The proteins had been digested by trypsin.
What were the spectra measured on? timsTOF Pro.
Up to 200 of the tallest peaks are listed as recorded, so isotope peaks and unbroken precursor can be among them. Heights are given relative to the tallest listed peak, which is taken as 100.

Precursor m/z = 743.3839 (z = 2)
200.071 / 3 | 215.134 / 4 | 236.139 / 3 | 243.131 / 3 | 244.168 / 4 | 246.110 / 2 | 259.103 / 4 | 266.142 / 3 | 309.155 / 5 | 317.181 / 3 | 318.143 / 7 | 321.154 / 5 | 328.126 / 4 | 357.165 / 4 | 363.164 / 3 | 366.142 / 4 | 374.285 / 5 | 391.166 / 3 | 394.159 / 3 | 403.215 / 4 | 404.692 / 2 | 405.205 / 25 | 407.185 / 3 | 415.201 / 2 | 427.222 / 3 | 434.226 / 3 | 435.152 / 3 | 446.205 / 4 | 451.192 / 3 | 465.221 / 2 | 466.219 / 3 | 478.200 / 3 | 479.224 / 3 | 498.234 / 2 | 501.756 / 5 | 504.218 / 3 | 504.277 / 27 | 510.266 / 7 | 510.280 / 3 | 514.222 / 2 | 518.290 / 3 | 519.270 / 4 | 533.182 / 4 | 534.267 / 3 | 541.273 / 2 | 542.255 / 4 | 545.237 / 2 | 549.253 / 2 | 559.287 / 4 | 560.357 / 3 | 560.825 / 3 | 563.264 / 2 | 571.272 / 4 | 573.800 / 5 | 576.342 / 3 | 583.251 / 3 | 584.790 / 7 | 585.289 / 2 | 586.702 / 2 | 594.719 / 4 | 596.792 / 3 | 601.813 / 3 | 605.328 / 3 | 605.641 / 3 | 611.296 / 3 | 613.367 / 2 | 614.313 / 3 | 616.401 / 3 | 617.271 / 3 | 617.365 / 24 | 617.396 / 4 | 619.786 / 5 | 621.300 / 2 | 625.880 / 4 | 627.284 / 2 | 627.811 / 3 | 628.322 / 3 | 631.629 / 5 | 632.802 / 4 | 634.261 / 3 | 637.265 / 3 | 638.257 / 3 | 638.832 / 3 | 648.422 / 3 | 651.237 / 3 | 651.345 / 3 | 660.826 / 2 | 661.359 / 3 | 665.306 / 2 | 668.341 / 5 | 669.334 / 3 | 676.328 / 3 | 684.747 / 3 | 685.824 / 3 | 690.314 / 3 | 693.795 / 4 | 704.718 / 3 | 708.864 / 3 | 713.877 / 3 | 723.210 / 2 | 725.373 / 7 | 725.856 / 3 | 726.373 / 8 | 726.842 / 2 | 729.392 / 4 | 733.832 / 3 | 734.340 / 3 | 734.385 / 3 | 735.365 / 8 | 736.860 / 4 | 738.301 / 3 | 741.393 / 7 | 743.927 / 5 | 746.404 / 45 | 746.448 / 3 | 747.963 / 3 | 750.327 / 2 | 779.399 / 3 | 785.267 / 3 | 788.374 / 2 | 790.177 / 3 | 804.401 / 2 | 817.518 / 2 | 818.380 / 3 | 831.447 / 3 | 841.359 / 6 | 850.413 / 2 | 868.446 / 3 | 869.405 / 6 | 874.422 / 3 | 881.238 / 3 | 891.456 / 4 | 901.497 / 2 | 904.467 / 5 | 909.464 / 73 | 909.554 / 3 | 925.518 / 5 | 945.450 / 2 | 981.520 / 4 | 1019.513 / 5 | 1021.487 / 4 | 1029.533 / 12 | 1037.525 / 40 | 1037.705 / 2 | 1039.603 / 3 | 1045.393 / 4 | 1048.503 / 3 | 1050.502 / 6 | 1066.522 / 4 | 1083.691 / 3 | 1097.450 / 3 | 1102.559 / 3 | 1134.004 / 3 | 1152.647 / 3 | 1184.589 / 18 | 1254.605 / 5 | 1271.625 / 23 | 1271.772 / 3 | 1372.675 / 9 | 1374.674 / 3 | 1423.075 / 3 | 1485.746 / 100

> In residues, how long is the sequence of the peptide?
Residues: 12.

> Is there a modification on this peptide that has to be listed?
No, there is none to report.

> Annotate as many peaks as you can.
909.46,y7
746.40,y6
1037.53,y8
504.28,y4
405.21,y3
617.37,y5
1271.63,y10
1184.59,y9
1372.68,y11
510.27,y8-H2O++
869.41,b7
1254.61,y10-NH3
1019.51,y8-H2O
519.27,y8++
891.46,y7-H2O
559.29,b5-H2O
363.16,internal-SFQ
627.81,y10-NH3++
734.39,p-H2O++

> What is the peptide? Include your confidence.
ITSFQYELVTER
How sure: firm, 99%

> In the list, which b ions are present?
b7.

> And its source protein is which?
Meteorin-like protein (A0A8K9UVV5, Oncorhynchus mykiss), residues 208 to 219 (other genes whose proteins hold it: 5).

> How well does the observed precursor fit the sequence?
Error in ppm: +1.4 (calculated m/z 743.3828).

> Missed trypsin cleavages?
None present.